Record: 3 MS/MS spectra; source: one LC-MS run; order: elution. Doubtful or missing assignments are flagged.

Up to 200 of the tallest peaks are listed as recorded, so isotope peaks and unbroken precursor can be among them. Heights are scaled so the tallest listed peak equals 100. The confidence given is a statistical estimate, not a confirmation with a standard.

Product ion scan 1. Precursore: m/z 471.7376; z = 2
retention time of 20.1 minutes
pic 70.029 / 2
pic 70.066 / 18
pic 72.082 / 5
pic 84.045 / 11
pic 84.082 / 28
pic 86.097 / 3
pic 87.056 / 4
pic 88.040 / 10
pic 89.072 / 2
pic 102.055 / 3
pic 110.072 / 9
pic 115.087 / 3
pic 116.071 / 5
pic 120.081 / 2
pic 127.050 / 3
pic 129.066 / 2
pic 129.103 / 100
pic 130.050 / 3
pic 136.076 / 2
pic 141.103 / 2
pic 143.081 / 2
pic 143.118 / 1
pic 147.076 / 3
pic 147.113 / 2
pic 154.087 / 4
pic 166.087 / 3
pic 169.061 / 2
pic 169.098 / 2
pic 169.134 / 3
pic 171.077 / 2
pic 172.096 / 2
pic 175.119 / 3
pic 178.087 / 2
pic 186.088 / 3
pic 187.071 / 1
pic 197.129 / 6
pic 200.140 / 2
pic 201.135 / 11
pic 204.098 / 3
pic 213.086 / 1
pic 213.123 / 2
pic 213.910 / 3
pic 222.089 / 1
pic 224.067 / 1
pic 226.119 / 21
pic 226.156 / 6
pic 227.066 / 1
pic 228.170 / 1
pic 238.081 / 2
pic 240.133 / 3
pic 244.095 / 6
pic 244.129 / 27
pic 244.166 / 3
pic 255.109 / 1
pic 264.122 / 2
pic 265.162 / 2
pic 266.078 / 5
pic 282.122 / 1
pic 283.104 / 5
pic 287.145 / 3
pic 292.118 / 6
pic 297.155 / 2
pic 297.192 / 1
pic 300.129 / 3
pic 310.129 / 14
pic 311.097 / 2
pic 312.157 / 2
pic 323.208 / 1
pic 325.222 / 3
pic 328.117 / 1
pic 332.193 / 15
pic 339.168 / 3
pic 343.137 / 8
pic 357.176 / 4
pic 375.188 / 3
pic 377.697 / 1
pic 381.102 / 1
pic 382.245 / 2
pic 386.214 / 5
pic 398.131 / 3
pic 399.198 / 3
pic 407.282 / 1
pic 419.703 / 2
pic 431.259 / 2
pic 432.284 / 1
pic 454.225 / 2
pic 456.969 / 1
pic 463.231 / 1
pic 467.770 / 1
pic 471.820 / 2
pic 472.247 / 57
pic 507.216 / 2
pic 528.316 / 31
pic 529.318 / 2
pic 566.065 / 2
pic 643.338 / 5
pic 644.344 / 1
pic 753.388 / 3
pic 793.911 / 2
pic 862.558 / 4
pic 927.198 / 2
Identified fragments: no assignments
Proposed sequence: no confident match

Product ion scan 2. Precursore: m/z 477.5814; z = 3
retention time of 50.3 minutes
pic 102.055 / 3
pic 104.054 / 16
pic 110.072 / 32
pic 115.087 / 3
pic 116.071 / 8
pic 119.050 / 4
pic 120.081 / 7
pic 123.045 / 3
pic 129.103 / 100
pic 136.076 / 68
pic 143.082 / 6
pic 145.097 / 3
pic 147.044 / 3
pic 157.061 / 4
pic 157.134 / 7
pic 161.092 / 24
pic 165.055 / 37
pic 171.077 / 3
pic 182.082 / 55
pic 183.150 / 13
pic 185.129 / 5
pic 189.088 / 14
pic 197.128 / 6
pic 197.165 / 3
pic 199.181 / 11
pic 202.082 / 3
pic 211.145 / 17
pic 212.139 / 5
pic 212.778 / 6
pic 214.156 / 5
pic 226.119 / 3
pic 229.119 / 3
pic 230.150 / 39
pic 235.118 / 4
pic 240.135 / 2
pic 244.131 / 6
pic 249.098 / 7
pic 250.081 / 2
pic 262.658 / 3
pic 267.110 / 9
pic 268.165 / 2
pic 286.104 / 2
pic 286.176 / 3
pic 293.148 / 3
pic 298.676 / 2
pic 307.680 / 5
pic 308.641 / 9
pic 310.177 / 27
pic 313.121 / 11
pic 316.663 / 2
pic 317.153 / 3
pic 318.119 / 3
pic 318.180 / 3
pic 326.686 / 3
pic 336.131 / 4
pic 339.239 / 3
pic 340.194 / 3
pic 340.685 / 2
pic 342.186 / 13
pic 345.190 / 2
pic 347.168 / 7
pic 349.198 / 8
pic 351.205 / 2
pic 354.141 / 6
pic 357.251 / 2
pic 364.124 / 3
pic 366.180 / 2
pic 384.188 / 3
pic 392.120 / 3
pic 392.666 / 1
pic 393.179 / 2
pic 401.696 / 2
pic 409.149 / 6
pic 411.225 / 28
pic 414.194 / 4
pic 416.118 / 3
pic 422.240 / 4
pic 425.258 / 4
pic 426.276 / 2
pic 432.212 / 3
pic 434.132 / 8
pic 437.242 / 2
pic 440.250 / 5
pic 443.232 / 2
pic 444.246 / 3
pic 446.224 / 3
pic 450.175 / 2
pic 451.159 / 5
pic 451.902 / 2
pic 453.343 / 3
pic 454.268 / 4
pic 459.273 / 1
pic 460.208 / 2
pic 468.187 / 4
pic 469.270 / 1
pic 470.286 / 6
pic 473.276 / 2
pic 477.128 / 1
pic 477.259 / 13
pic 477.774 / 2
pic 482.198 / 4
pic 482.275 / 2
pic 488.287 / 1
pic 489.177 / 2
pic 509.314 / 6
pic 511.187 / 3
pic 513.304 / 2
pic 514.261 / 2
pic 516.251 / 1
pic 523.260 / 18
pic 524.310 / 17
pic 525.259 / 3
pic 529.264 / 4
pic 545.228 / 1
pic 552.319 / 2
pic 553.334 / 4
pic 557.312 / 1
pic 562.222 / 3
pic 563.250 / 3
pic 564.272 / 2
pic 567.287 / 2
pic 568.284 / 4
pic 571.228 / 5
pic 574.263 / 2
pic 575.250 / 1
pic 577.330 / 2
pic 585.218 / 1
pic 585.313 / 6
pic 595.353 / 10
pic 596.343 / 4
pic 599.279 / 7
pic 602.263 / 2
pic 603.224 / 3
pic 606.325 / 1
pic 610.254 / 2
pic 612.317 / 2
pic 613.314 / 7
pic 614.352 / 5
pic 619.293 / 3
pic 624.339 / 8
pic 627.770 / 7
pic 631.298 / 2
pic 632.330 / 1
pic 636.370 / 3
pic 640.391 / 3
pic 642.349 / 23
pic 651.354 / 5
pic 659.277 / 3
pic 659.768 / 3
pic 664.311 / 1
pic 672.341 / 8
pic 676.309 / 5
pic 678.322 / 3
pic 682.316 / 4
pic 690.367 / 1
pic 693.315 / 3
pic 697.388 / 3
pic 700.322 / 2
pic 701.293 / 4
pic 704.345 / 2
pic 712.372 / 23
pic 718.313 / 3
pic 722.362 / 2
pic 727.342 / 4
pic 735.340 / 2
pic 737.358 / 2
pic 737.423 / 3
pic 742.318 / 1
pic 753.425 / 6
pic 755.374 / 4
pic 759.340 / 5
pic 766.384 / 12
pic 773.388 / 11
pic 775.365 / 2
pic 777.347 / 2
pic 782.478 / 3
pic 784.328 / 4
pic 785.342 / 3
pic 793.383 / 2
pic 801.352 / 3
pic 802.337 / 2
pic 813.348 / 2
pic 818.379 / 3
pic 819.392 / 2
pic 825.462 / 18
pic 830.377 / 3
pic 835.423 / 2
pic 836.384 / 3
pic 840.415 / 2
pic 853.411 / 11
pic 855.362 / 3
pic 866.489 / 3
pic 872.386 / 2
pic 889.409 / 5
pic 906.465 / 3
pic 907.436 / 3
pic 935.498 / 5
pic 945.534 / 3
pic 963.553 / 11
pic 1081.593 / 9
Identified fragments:
imm(E)	102.055
imm(H)	110.072
imm(Y)	136.076
y1	182.082
b2	202.082
y4(2+)	262.658
internal-PLG	268.165
internal-TAI	286.176
y2-NH3	293.148
y2	310.177
b3-H2O	313.121
internal-SEH-H2O	336.131
y6-NH3(2+)	340.194
internal-SEH	354.141
y3	411.225
internal-PLGTA	440.250
b4-H2O	450.175
b4-NH3	451.159
b4	468.187
y9-H2O(2+)	473.276
y9(2+)	482.275
y4	524.310
internal-PLGTAI	553.334
y5-H2O	577.330
y5	595.353
y11-H2O(2+)	606.325
b6	678.322
b7-NH3	718.313
b7	735.340
y7	753.425
b8-H2O	818.379
b8	836.384
y8	866.489
b9-H2O	889.409
b9	907.436
y9-H2O	945.534
y9	963.553
Proposed sequence: NSEHPLGTAITKY
Conf.: high, 98%
PTMs: none
Share of listed intensity explained: 27%

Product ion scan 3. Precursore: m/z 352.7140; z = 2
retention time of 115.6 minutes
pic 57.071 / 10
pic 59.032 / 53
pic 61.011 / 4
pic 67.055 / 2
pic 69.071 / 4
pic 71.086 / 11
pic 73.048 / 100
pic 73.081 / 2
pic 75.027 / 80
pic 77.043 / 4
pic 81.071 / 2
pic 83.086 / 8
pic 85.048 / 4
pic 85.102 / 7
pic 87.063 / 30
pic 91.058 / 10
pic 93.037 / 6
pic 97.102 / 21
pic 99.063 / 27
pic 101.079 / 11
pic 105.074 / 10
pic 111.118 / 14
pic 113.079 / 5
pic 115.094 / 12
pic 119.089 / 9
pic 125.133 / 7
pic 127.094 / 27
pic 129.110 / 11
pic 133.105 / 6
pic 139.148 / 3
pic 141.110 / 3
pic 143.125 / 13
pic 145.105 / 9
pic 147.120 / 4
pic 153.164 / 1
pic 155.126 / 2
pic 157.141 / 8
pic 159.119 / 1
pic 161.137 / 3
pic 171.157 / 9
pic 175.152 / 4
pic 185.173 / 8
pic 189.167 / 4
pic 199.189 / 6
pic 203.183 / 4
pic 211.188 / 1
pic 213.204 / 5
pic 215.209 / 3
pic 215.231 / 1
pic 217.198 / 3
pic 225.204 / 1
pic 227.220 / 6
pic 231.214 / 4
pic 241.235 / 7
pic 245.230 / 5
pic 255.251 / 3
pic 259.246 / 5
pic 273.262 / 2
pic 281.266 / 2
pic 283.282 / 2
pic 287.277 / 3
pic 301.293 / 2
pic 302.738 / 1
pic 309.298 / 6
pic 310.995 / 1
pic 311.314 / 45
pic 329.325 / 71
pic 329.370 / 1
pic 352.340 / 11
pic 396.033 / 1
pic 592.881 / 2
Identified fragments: no assignments
Proposed sequence: unidentified

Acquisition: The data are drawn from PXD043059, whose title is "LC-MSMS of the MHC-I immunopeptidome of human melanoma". Species of origin: Homo sapiens. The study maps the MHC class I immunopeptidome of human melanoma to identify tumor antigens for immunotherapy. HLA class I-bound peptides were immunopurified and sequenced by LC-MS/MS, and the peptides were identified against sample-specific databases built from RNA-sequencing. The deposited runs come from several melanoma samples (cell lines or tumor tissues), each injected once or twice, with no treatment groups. Conditions of this sample: extract: MHC class I immunoprecipitated peptides. The peptides were not produced by a protease digestion step. What were the spectra measured on? orbitrap.